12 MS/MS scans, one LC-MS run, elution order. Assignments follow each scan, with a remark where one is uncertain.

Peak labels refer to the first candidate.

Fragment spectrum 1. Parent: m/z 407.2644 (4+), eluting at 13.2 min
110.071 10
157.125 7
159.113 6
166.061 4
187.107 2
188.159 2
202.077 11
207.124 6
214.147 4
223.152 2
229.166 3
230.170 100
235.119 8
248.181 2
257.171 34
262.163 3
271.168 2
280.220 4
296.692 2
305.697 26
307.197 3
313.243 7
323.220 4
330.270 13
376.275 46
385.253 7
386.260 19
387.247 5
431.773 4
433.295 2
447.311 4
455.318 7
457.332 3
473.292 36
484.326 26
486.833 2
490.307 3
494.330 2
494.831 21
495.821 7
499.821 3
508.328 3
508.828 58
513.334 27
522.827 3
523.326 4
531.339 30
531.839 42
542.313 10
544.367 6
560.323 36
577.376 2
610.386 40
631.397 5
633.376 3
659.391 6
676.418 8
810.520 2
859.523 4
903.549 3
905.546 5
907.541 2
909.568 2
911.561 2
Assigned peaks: 230.170 -> tag ion, 508.828 -> b5^2, 376.275 -> y1, 610.386 -> y3, 473.292 -> b2, 560.323 -> b3, 257.171 -> y2^2, 513.334 -> y2, 484.326 -> y4^2, 305.697 -> y3^2, 330.270 -> a1, 542.313 -> b3-H2O, 110.071 -> imm(H), 235.119 -> int. PH, 455.318 -> int. K[TMT6plex]P, 385.253 -> y6^3, 159.113 -> int. SV-CO, 544.367 -> int. SVK[TMT6plex], 207.124 -> int. PH-CO, 659.391 -> b4, 631.397 -> a4, 323.220 -> y4^3, 499.821 -> b5-H2O^2, 457.332 -> int. VK[TMT6plex], 187.107 -> int. SV, 577.376 -> y6^2
Peptide: K[TMT6plex]DSVK[TMT6plex]PHK[TMT6plex] (prob. 85%)
Modified residues: a TMT 6/10/11-plex tag on K1, a TMT 6/10/11-plex tag on K5 and a TMT 6/10/11-plex tag on K8 | Precursor mass error: +3.2 ppm | Intensity explained: 69% | Bond coverage: 6 of 7 | Measured neutral mass: 1625.028 Da

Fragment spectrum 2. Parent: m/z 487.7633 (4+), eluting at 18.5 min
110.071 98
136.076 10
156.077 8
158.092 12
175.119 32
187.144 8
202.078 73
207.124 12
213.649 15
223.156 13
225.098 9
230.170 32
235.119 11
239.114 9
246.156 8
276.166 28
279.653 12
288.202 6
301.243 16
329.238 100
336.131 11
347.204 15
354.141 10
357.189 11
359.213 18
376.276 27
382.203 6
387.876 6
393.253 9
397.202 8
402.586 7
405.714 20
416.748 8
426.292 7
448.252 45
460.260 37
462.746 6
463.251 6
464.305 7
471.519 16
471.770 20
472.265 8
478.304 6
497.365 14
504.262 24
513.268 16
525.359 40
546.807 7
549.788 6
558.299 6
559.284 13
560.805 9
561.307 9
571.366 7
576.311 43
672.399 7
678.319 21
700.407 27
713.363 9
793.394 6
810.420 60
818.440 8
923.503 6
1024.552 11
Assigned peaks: 329.238 -> b1, 110.071 -> imm(H), 810.420 -> y7, 448.252 -> y4, 576.311 -> y5, 525.359 -> b3, 175.119 -> y1, 230.170 -> tag ion, 504.262 -> b7-H2O^2, 405.714 -> y7^2, 513.268 -> b7^2, 301.243 -> a1, 347.204 -> y3, 497.365 -> a3, 559.284 -> y5-NH3, 207.124 -> int. PH-CO, 279.653 -> y5-H2O^2, 158.092 -> y1-NH3, 235.119 -> int. PH, 1024.552 -> y9, 336.131 -> int. N[Deamidated]HT-H2O, 357.189 -> y6^2, 354.141 -> int. N[Deamidated]HT, 713.363 -> y6, 561.307 -> b8-H2O^2 isotope, 560.805 -> b8-H2O^2, 239.114 -> int. HT, 246.156 -> y2, 397.202 -> y7-NH3^2, 672.399 -> b4, 426.292 -> b2, 463.251 -> b6^2 isotope, 462.746 -> b6^2, 387.876 -> y10^3, 923.503 -> y8, 793.394 -> y7-NH3, 558.299 -> y5-H2O
Peptide: [TMT6plex]-VPVM[Oxidation]N[Deamidated]HTIPHQTTAR (prob. 95%)
Modified residues: a TMT 6/10/11-plex tag on the N-terminus, oxidation on M4 and deamidation on N5 | Precursor mass error: +2.1 ppm | Intensity explained: 65% | Bond coverage: 14 of 14 | Measured neutral mass: 1947.024 Da

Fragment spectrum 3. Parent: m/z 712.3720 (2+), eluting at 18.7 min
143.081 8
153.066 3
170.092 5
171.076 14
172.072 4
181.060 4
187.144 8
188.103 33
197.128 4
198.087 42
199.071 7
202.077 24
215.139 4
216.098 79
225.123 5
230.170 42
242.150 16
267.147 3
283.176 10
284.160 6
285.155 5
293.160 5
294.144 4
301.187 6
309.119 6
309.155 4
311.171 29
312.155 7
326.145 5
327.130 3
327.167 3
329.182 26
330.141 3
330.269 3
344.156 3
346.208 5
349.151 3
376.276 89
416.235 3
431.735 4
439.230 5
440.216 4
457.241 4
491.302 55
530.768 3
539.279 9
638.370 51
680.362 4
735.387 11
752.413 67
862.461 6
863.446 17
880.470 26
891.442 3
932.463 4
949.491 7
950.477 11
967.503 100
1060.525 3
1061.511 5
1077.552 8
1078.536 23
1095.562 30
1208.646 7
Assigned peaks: 967.503 -> y6, 376.276 -> y1, 216.098 -> b2, 752.413 -> y4, 491.302 -> y2, 638.370 -> y3, 198.087 -> b2-H2O, 230.170 -> tag ion, 188.103 -> a2, 1095.562 -> y7, 311.171 -> b3-H2O, 880.470 -> y5, 329.182 -> b3, 1078.536 -> y7-NH3, 863.446 -> y5-NH3, 242.150 -> int. LQ, 950.477 -> y6-NH3, 735.387 -> y4-NH3, 539.279 -> y7-H2O^2, 1077.552 -> y7-H2O, 187.144 -> int. TL-CO, 199.071 -> b2-NH3, 312.155 -> b3-NH3, 949.491 -> y6-H2O, 1208.646 -> y8, 301.187 -> a3, 862.461 -> y5-H2O, 439.230 -> b4-H2O, 326.145 -> int. QSQ-H2O, 197.128 -> int. TL-H2O, 440.216 -> b4-NH3, 457.241 -> b4, 215.139 -> int. TL, 431.735 -> y5-H2O^2, 330.141 -> int. SQN, 344.156 -> int. QSQ
Peptide: NTLQSQNFDK[TMT6plex] (prob. 99%)
Modified residues: a TMT 6/10/11-plex tag on K10 | Precursor mass error: -0.8 ppm | Intensity explained: 85% | Bond coverage: 8 of 9 | Protein match: non-specific protein-tyrosine kinase (EU348_12755, A0A411DNQ4) | Measured neutral mass: 1422.729 Da

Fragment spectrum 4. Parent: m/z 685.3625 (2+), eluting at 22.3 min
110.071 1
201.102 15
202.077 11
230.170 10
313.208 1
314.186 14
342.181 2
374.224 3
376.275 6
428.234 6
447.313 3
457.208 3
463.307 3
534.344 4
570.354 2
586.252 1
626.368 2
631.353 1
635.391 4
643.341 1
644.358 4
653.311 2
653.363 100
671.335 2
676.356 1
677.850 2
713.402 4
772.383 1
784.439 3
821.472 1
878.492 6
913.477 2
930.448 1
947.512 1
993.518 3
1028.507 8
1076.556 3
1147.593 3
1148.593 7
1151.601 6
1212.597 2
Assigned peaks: 653.363 -> prec-CH4SO^2, 230.170 -> tag ion, 376.275 -> y1, 878.492 -> y6, 428.234 -> b2-CH4SO, 635.391 -> y4, 534.344 -> y3, 993.518 -> y7, 447.313 -> y2, 671.335 -> b4-CH4SO, 772.383 -> b5-CH4SO, 930.448 -> b7-CH4SO, 676.356 -> prec-H2O^2, 821.472 -> y5
Peptide: [TMT6plex]-M[Oxidation]N[Deamidated]GWTSAK[TMT6plex] (prob. 90%)
Modified residues: a TMT 6/10/11-plex tag on the N-terminus, oxidation on M1, deamidation on N2 and a TMT 6/10/11-plex tag on K8 | Precursor mass error: -0.6 ppm | Intensity explained: 58% | Bond coverage: 7 of 7 | Measured neutral mass: 1368.710 Da

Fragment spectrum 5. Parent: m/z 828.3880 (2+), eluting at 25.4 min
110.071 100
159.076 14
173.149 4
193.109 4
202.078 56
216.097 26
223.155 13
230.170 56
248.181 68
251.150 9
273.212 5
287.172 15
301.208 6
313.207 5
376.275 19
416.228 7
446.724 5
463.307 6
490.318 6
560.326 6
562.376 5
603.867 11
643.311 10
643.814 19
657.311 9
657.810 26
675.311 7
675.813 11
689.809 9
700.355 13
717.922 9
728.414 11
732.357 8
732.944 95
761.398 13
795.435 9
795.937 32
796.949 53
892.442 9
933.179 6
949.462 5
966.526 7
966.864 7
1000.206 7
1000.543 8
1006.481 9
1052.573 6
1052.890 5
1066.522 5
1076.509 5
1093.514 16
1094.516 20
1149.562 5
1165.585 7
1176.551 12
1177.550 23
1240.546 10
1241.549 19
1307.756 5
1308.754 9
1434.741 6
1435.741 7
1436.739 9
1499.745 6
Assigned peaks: 110.071 -> imm(H), 230.170 -> tag ion, 1094.516 -> b11 isotope, 1093.514 -> b11, 761.398 -> b7, 1176.551 -> b12-CH4SO, 1240.546 -> b12, 1006.481 -> b10, 892.442 -> b8, 416.228 -> y3, 560.326 -> b4, 301.208 -> b1, 949.462 -> b9, 273.212 -> a1
Peptide: [TMT6plex]-ATGTSGGMGGSM[Oxidation]HIF (prob. 80%)
Measured neutral mass: 1654.761 Da

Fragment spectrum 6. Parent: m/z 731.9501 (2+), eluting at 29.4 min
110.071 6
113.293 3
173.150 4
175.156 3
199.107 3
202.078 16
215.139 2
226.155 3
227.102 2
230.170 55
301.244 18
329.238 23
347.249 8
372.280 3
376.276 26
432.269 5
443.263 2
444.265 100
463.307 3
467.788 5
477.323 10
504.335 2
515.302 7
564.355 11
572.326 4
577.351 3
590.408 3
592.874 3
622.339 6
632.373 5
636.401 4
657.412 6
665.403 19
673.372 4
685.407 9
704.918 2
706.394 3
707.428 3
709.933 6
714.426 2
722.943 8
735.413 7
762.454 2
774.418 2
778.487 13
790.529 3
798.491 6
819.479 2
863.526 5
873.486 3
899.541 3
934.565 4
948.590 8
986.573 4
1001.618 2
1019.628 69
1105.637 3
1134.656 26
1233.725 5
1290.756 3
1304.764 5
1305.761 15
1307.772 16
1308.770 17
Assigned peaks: 444.265 -> b2, 1019.628 -> y8, 230.170 -> tag ion, 376.276 -> y1, 1134.656 -> y9, 329.238 -> b1, 665.403 -> y4, 301.244 -> a1, 778.487 -> y5, 564.355 -> y3, 477.323 -> y2, 685.407 -> b5, 948.590 -> y7, 722.943 -> prec-H2O^2, 515.302 -> b3, 798.491 -> b6, 657.412 -> a5, 572.326 -> b4, 986.573 -> b8, 899.541 -> b7, 215.139 -> int. IT, 1001.618 -> y8-H2O
Peptide: [TMT6plex]-VN[Deamidated]AGIITSTK[TMT6plex] (prob. 99%)
Modified residues: a TMT 6/10/11-plex tag on the N-terminus, deamidation on N2 and a TMT 6/10/11-plex tag on K10 | Precursor mass error: +3.3 ppm | Intensity explained: 68% | Bond coverage: 9 of 9 | Measured neutral mass: 1461.886 Da

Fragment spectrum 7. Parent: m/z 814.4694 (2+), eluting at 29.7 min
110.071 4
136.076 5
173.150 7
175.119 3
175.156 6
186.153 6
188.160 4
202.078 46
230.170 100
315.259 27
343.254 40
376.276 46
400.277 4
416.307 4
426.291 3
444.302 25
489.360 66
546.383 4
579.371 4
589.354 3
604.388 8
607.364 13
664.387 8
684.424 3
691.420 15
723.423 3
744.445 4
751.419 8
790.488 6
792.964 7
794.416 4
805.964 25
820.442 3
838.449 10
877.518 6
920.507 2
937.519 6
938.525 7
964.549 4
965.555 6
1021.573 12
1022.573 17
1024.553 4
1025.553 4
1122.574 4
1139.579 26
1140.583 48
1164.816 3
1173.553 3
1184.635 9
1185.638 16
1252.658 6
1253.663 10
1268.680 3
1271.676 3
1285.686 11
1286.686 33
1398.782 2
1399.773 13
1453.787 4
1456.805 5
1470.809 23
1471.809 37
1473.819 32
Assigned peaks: -
Peptide: not identified
Measured neutral mass: 1626.924 Da

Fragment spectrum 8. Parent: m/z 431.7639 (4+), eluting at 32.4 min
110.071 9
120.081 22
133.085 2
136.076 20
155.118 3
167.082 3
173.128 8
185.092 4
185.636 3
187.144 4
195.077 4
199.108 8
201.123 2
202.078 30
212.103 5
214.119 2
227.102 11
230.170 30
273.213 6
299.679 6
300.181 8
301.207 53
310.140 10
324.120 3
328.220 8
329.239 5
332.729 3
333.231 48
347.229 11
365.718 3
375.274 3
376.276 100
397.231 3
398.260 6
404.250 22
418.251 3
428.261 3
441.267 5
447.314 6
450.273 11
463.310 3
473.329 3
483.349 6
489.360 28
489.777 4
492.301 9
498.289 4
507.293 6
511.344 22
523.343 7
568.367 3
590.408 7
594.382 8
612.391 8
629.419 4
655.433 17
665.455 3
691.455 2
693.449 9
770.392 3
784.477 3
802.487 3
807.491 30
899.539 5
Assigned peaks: 376.276 -> y1, 301.207 -> b1, 230.170 -> tag ion, 807.491 -> b6-H2O, 489.360 -> y2, 511.344 -> b3, 450.273 -> y6^2, 310.140 -> int. PE[Dehydrated]T, 693.449 -> b5-H2O, 173.128 -> int. TV-CO, 612.391 -> b4, 594.382 -> b4-H2O, 590.408 -> y3, 398.260 -> b2, 273.213 -> a1, 507.293 -> y7^2, 483.349 -> a3, 441.267 -> y6-H2O^2, 212.103 -> int. NP, 899.539 -> y6, 498.289 -> y7-H2O^2, 802.487 -> y5, 784.477 -> y5-H2O, 214.119 -> int. VN, 201.123 -> int. TV, 691.455 -> y4
Peptide: [TMT6plex]-APLTVNPE[Dehydrated]TTIK[TMT6plex] (prob. 45%) / [TMT6plex]-APLTVNPET[Dehydrated]TIK[TMT6plex] (prob. 35%) / [TMT6plex]-APLT[Dehydrated]VNPETTIK[TMT6plex] (prob. 5%)
Protein match: CBS domain-containing protein (EU348_01205, A0A411DHM5) | Measured neutral mass: 1723.026 Da

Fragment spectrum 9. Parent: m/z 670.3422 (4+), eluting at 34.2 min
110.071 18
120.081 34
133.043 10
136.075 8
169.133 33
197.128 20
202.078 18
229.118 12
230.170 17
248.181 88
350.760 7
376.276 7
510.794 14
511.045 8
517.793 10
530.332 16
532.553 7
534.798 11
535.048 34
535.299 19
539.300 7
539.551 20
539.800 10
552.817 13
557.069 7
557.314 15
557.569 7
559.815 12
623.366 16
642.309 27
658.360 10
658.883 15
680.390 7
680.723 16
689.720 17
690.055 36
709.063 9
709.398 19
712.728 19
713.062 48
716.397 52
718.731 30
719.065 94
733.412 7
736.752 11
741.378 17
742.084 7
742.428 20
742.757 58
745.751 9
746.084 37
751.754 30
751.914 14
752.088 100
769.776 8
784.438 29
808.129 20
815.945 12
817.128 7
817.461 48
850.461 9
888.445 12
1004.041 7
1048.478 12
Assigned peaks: 716.397 -> b9^2, 120.081 -> imm(F), 642.309 -> y5, 110.071 -> imm(H), 230.170 -> tag ion, 741.378 -> y6, 623.366 -> b7^2, 530.332 -> b5^2, 658.883 -> b8^2, 751.914 -> b10^2, 888.445 -> y7, 815.945 -> b11^2, 1048.478 -> y8, 133.043 -> imm(C(cam)), 350.760 -> b2^2
Peptide: [TMT6plex]-IK[TMT6plex]PFDEGADAQC[Carbamidomethyl]FVGSHWR (prob. 99%)
Modified residues: a TMT 6/10/11-plex tag on the N-terminus, a TMT 6/10/11-plex tag on K2 and carbamidomethylation on C12 | Precursor mass error: -3.0 ppm | Intensity explained: 20% | Bond coverage: 10 of 18 | Measured neutral mass: 2677.340 Da

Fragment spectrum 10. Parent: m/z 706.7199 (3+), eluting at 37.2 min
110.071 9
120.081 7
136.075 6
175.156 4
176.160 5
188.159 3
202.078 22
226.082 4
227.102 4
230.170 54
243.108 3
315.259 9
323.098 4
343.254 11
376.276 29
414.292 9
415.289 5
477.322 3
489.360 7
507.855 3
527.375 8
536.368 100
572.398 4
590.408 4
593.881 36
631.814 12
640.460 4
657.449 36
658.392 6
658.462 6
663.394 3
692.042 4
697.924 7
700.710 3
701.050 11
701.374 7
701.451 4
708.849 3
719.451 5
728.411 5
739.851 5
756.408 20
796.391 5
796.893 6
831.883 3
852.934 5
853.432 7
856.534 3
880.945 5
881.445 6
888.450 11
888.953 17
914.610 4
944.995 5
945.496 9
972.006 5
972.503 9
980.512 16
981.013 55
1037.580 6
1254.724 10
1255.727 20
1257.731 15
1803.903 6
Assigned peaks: -
Peptide: unassigned
Measured neutral mass: 2117.138 Da

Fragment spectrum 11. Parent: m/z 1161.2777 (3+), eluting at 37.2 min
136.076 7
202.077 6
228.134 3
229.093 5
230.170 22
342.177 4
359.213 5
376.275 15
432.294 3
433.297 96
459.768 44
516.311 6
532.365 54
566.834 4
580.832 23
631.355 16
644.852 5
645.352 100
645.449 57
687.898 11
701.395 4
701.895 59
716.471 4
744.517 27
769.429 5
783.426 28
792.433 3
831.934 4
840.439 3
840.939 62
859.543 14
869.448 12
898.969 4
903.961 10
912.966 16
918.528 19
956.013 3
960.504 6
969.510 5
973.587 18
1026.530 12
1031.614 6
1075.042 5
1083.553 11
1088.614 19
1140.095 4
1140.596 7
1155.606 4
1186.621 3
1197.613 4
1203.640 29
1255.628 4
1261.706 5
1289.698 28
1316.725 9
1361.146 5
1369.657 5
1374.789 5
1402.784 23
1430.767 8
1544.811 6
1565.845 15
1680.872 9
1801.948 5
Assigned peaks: 645.352 -> b7^2, 433.297 -> y2, 840.939 -> b10^2, 701.895 -> b8^2, 645.449 -> y4, 532.365 -> y3, 459.768 -> b4^2, 1203.640 -> y9, 1289.698 -> b7, 783.426 -> b9^2, 744.517 -> y5, 580.832 -> b6^2, 1402.784 -> b8, 230.170 -> tag ion, 1088.614 -> y8, 918.528 -> b4, 973.587 -> y7, 912.966 -> b12^2, 376.275 -> y1, 1565.845 -> b9, 859.543 -> y6, 1026.530 -> b14^2, 869.448 -> b11^2, 1083.553 -> b15^2, 903.961 -> b12-H2O^2, 1680.872 -> b10, 1316.725 -> y10, 1430.767 -> y11, 136.076 -> imm(Y), 1140.596 -> b16^2 isotope, 960.504 -> b13-H2O^2, 1544.811 -> y12, 516.311 -> b5^2, 1031.614 -> b5, 969.510 -> b13^2, 1369.657 -> b20^2, 359.213 -> b1, 1075.042 -> b15-NH3^2, 229.093 -> int. NN, 1801.948 -> y15, 1261.706 -> a7, 1361.146 -> b20-NH3^2, 1374.789 -> a8, 716.471 -> b2, 1155.606 -> prec-NH3^3, 831.934 -> b10-H2O^2, 342.177 -> int. LNN, 1197.613 -> b17^2, 1140.095 -> b16^2, 228.134 -> int. LN, 1186.621 -> y9-NH3
Peptide: [TMT6plex]-EK[TMT6plex]SDLEEIYN[Deamidated]GSLNNLDDNDVLVGK[TMT6plex] (prob. 99%)
Modified residues: a TMT 6/10/11-plex tag on the N-terminus, a TMT 6/10/11-plex tag on K2, deamidation on N10 and a TMT 6/10/11-plex tag on K25 | Precursor mass error: +0.9 ppm | Intensity explained: 93% | Bond coverage: 23 of 24 | Measured neutral mass: 3480.811 Da

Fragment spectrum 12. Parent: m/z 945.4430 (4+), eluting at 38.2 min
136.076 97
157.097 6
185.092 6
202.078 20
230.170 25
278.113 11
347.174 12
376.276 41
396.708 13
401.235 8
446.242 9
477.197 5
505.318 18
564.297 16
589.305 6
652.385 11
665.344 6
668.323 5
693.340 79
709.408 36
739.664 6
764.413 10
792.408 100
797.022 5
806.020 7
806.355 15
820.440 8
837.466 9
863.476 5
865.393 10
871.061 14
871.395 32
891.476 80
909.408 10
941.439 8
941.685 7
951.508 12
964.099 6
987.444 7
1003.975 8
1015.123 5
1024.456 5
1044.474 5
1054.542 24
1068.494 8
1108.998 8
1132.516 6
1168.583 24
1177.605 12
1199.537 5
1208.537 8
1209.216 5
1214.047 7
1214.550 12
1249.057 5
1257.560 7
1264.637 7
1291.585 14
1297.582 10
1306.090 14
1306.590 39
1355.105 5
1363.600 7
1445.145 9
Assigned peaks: 792.408 -> b5, 136.076 -> imm(Y), 891.476 -> b6, 693.340 -> b4, 376.276 -> y1, 1306.590 -> y20^2 isotope, 709.408 -> y4, 230.170 -> tag ion, 1168.583 -> b8, 1054.542 -> b7, 505.318 -> y2, 564.297 -> b3, 1306.090 -> y20^2, 1214.550 -> y18^2 isotope, 951.508 -> y6, 1177.605 -> y8, 652.385 -> y3, 278.113 -> int. NY, 1297.582 -> y20-NH3^2, 865.393 -> y13^2, 764.413 -> a5, 837.466 -> y5, 820.440 -> y5-NH3, 401.235 -> b2, 1214.047 -> y18^2, 1257.560 -> y19^2, 1264.637 -> y9, 185.092 -> int. PS, 589.305 -> y8^2, 665.344 -> a4, 157.097 -> int. PS-CO, 1132.516 -> y17^2, 863.476 -> a6, 477.197 -> int. PSYE, 1249.057 -> y19-NH3^2
Peptide: [TMT6plex]-GNYEVVYNPSYEELYQAEVSPENQGFEK[TMT6plex] + a calcium ion in place of two protons (+37.947 Da) (site open) (prob. 90%)
Measured neutral mass: 3777.743 Da

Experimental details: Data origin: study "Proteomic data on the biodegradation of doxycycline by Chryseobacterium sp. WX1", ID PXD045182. Sample origin: Chryseobacterium sp. P567. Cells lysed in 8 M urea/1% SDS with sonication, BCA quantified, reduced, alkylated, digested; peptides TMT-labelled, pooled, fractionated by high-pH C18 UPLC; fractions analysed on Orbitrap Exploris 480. For digestion, trypsin was used. Data were collected with HCD fragmentation on Orbitrap Exploris 480.